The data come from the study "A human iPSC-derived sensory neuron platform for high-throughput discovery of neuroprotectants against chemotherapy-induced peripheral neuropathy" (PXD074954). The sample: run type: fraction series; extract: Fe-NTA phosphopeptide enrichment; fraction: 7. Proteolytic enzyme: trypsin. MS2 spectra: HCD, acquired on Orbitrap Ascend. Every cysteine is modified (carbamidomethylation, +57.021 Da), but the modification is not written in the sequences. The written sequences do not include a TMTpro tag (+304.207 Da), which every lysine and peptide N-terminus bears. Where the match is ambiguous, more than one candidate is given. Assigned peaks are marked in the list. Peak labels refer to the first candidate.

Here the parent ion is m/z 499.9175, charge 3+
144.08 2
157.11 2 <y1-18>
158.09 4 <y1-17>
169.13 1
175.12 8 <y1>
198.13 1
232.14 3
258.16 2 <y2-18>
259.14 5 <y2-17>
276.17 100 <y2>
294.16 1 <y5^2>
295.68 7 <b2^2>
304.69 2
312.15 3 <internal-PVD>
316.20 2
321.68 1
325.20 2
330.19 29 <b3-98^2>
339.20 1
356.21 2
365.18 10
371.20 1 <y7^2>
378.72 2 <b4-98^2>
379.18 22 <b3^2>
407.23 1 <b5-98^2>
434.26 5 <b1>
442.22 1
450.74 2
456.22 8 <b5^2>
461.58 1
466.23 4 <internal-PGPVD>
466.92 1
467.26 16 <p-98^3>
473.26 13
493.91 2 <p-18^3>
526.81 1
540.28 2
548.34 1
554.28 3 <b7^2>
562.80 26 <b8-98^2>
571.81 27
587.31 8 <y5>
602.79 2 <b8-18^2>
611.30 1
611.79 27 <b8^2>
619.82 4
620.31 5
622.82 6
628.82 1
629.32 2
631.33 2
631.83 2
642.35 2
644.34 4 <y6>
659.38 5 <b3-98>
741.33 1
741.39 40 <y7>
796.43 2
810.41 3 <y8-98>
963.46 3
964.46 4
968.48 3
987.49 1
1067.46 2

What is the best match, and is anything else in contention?
#1 ERS[+79.9663]PGPVDTR (confidence 0.99)

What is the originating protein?
Isoform 2 of Voltage-dependent calcium channel beta subunit-associated regulatory protein (CBARP, Q8N350-4), residues 412 to 421.

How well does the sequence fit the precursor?
The calculated m/z equals 499.9176; accordingly, the error equals -0.2 ppm.

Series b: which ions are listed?
b1, b2, b3, b5, b7 and b8.

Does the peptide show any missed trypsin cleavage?
The number of missed sites is 1: after R2.